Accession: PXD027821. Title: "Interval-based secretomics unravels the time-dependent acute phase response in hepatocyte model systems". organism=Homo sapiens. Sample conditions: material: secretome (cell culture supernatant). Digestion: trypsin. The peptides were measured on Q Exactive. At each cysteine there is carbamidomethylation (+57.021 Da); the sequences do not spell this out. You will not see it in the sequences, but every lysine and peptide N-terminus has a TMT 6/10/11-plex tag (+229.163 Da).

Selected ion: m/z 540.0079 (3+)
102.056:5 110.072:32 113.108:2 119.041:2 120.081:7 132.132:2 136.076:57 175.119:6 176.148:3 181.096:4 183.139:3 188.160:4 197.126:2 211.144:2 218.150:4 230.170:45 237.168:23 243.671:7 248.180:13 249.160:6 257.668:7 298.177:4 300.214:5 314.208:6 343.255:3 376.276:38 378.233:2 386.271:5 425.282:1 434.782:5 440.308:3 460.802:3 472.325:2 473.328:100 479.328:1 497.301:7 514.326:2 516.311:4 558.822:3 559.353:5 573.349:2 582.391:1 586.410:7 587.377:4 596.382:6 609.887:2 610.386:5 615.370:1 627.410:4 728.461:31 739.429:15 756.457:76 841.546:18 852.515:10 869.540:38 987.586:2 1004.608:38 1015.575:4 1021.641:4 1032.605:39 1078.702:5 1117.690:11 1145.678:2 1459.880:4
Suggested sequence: RQLELYLPK
Confidence: confident
Alternatives: none
Mods: only the fixed ones; Formula: C70[13C]8H130N16[15N]2O18; Theoretical neutral mass: 1617.0020 Da; Cleavages seen: 8 of 8; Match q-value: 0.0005; Neutral mass: 1617.002 Da; Residues the ladder does not order: none
Ion assignments: E immonium (102.056), Y immonium (136.076), int LP (211.144), intact tag (230.170), y2++ (237.168), b2++ (257.668), b3++ (314.208), y1+ (376.276), b1+ (386.271), y2+ (473.328), b2-NH3+ (497.301), b2+ (514.326), b7++ (573.349), y3+ (586.410), b3-NH3+ (610.386), b3+ (627.410), a4+ (728.461), b4-NH3+ (739.429), b4+ (756.457), a5+ (841.546), b5-NH3+ (852.515), b5+ (869.540), a6+ (1004.608), b6-NH3+ (1015.575), b6+ (1032.605), a7+ (1117.690), b7+ (1145.678)